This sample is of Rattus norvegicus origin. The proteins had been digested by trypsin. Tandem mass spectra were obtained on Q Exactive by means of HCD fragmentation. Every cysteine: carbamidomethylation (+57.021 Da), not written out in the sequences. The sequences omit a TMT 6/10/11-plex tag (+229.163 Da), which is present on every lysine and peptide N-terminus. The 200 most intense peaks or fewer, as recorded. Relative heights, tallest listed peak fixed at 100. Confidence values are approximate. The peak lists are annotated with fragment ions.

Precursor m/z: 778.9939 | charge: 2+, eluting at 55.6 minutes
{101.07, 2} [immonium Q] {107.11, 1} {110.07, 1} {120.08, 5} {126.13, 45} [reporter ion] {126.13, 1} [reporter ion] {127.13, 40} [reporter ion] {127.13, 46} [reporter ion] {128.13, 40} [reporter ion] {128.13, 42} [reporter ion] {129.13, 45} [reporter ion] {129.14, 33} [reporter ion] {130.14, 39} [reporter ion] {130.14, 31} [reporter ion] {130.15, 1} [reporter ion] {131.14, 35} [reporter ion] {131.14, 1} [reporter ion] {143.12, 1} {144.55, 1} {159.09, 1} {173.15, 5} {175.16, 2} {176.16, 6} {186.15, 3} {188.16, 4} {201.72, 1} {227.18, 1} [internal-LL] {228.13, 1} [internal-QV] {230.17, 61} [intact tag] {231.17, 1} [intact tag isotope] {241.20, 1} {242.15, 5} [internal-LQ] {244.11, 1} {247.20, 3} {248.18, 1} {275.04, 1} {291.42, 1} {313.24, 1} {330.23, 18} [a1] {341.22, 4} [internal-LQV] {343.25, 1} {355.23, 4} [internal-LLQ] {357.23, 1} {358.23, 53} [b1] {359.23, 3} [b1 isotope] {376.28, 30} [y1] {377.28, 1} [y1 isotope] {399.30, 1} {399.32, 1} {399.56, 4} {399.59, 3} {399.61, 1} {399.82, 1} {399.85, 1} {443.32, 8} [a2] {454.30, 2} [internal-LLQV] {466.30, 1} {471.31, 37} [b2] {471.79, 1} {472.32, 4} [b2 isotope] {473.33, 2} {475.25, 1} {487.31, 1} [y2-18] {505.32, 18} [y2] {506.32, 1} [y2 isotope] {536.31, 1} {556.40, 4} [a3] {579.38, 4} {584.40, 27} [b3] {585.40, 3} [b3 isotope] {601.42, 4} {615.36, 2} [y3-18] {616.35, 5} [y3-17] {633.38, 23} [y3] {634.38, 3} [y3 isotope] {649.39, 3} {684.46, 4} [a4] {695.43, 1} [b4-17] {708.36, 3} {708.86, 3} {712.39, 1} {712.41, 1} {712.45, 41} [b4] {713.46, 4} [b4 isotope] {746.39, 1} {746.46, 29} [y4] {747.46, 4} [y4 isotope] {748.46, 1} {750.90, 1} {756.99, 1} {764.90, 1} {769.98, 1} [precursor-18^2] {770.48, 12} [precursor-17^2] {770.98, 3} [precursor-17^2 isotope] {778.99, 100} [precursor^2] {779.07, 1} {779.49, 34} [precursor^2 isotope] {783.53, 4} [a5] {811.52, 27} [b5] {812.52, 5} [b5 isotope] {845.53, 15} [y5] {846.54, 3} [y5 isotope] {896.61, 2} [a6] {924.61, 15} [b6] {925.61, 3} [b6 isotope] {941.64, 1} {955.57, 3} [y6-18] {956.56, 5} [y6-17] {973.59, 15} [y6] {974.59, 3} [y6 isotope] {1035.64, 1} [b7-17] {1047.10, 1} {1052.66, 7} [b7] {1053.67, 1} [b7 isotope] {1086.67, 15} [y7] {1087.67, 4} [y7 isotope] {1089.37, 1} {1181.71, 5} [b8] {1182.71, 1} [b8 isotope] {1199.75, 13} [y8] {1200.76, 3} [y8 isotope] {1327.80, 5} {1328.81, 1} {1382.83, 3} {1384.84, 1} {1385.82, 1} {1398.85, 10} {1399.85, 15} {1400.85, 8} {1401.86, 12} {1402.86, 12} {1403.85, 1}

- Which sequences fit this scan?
  QLLQVIQEK 0.99

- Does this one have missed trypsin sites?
  Missed sites: 0.